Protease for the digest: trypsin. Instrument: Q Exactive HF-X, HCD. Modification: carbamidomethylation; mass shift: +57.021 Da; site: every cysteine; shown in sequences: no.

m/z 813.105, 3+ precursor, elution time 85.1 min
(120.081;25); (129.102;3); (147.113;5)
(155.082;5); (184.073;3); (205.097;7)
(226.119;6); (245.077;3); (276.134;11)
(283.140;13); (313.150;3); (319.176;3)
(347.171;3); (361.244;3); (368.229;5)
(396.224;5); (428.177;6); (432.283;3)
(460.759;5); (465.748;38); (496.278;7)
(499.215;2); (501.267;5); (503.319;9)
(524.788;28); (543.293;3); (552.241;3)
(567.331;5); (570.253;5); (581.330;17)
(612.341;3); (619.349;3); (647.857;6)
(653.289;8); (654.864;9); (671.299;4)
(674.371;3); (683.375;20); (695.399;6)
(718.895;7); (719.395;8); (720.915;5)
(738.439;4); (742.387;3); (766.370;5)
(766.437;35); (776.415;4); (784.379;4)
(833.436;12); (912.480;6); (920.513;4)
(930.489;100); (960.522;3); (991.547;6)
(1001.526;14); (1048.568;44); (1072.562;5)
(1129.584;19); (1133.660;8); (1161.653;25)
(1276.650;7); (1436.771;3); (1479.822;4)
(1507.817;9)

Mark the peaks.
120.081,imm(F)
129.102,y1-H2O
147.113,y1
155.082,int. PG
205.097,int. FG
226.119,int. APG
276.134,int. FGA
283.140,int. PGAG
313.150,int. PGGT
347.171,int. FGAA
361.244,y3
396.224,int. PGAGL
428.177,int. PGGTD
432.283,y4
460.759,b9++
465.748,y10++
496.278,b10++
499.215,int. PGGTDA
501.267,y11++
503.319,y5
524.788,b11++
543.293,int. PGAGLF
581.330,b12++
654.864,b13++
674.371,b14-H2O++
683.375,b14++
695.399,b6
718.895,b15++
719.395,y7
738.439,a7
766.437,b7
776.415,y8
833.436,y9
912.480,y10-H2O
920.513,b9
930.489,y10
991.547,b10
1001.526,y11
1048.568,b11
1072.562,y12
1129.584,y13
1133.660,a12
1161.653,b12
1276.650,y14
1436.771,b15
1479.822,a16
1507.817,b16

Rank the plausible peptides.
RPWLAAAPGAGLFGAAPGGTDAATIK (secure, 99%)

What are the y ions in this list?
y1, y3, y4, y5, y7, y8, y9, y10, y11, y12, y13 and y14.

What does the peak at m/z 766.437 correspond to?
The signal at m/z 766.437 corresponds to b7, namely the first 7 residues (RPWLAAA), charge 1+.

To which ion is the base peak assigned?
What appears at m/z 930.489 is y10, namely the last 10 residues (PGGTDAATIK), charge 1+.